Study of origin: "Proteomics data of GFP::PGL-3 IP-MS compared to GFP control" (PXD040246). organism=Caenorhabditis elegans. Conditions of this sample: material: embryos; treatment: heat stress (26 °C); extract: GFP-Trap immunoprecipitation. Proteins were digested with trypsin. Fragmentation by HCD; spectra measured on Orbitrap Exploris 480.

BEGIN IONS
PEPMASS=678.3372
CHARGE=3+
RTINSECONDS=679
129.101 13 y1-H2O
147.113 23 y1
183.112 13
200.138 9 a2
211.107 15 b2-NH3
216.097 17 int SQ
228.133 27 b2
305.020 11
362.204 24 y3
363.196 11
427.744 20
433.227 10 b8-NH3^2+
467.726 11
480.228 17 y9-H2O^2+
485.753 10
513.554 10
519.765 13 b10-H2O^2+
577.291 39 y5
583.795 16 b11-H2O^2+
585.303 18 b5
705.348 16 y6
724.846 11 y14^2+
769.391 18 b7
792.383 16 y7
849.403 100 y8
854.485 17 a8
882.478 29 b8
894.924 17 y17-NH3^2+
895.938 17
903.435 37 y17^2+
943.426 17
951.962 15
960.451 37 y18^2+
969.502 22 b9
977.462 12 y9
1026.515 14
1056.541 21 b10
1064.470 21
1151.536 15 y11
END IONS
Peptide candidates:
#1 LNNSRPSISSQGSQSQSQK - 0.99
PTMs: none | Intensity explained: 78% | Cleavages seen: 13 of 18 | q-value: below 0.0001 | Taxon: Caenorhabditis elegans | Neutral mass: 2031.990 Da